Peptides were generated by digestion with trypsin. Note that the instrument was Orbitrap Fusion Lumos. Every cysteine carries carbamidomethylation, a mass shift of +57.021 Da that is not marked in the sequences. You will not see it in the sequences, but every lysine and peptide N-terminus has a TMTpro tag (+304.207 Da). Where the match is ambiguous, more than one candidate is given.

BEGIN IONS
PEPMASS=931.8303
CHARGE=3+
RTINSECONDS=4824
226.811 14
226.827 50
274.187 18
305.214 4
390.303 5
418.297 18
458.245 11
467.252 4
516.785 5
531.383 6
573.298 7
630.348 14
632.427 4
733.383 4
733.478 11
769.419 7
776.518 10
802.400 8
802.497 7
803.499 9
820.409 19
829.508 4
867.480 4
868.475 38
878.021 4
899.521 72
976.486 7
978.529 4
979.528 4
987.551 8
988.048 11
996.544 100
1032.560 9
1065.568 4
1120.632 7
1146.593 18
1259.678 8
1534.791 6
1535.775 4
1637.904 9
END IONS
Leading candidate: EQGGGSIVNISSTLGLRPQGPTSAY (high)
Formula: C114[13C]7H198N32[15N]2O41
Calculated monoisotopic mass: 2792.4629 Da
Mass error: +2.2 ppm
Explained intensity: 22%
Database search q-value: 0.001
Protein match: Oxidoreductase (fabG, Q6MLN8)
Residues the ladder does not order: E1-G5, I7-V8, S11-T13, L14-L16, P18-Y25
Fragment annotation:
976.486: y9
630.348: y12 2+
733.383: b5
820.409: b6
1032.560: b8
1146.593: b9
1259.678: b10
1534.791: b13
987.551: b17 2+
802.400: b6-H2O
978.529: b17-H2O 2+
305.214: cleaved tag
988.048: b17 2+ iso1